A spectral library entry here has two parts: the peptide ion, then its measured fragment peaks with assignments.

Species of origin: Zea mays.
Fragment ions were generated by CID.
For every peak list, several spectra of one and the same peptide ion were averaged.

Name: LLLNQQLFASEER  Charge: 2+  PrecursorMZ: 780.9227
227.1704 : 16 (b2)
340.2573 : 11 (b3)
433.1966 : 11 (y3)
454.2946 : 14 (b4)
474.2263 : 24
520.2287 : 46 (y4)
554.2675 : 11 (y9++)
565.3294 : 15 (b5-NH3)
580.2986 : 15
582.3535 : 19 (b5)
588.3297 : 28
591.2642 : 54 (y5)
599.3747 : 9
611.2860 : 12 (y10++)
611.7870 : 13 (y10++ isotope)
659.3109 : 22 (y11-NH3++)
667.8220 : 93 (y11++)
668.3155 : 66 (y11++ isotope)
693.3842 : 18 (b6-NH3)
701.4098 : 24
710.4101 : 25 (b6)
724.3631 : 15 (y12++)
724.8622 : 18 (y12++ isotope)
738.3318 : 100 (y6)
771.3894 : 10
772.4026 : 27 (parent-NH3++)
806.4679 : 12 (b7-NH3)
823.4919 : 18 (b7)
830.4509 : 30
851.4150 : 63 (y7)
979.4718 : 59 (y8)
995.4691 : 12
1016.5269 : 41
1074.4222 : 13
1082.4747 : 34
1089.5182 : 12 (y9-H2O)
1090.5208 : 13 (y9-H2O isotope)
1107.5248 : 31 (y9)
1221.5719 : 34 (y10)
1334.6527 : 18 (y11)
Reliability: 0.99